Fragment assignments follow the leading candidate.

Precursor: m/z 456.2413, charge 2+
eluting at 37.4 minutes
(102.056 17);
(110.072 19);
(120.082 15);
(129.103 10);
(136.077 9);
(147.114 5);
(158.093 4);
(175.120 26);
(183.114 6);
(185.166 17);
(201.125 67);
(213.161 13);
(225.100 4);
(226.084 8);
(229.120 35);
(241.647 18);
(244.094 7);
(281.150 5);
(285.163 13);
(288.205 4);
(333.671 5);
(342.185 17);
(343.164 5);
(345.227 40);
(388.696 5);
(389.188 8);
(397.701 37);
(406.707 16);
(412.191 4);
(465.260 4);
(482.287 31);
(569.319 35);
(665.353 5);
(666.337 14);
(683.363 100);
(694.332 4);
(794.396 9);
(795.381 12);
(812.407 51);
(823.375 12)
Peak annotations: 175.120 (y1 +R), 288.205 (y2 +L), 345.227 (y3 +G), 482.287 (y4 +H), 241.647 (y4++), 569.319 (y5 +S), 285.163 (y5++), 683.363 (y6 +N), 342.185 (y6++), 812.407 (y7 +E), 406.707 (y7++), 229.120 (b2 +VE), 343.164 (b3 +N), 158.093 (y1-NH3), 465.260 (y4-NH3), 665.353 (y6-H2O), 666.337 (y6-NH3), 333.671 (y6-NH3++), 794.396 (y7-H2O), 795.381 (y7-NH3), 397.701 (y7-H2O++), 201.125 (a2), 225.100 (int SH), 226.084 (int EN-H2O), 244.094 (int EN), 102.056 (Imm-E), 110.072 (Imm-H)
Best match: VENSHGLR - 0.99
PTMs: none | Elemental formula: C37H62N14O13 | Monoisotopic mass: 910.4621 Da | Mass error: +6.5 ppm | Share of listed intensity explained: 84% | Bond coverage: 7 of 7 | Measured neutral mass: 910.468 Da | Specificity: one end was not made by the enzyme

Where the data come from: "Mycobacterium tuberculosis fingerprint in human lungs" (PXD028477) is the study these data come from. The study's record names Homo sapiens and Mycobacterium tuberculosis H37Rv. Experimental condition: material: exhaled breath condensate; extract: total protein, trypsin digest. Digestion: trypsin. Data acquired on Q Exactive HF-X.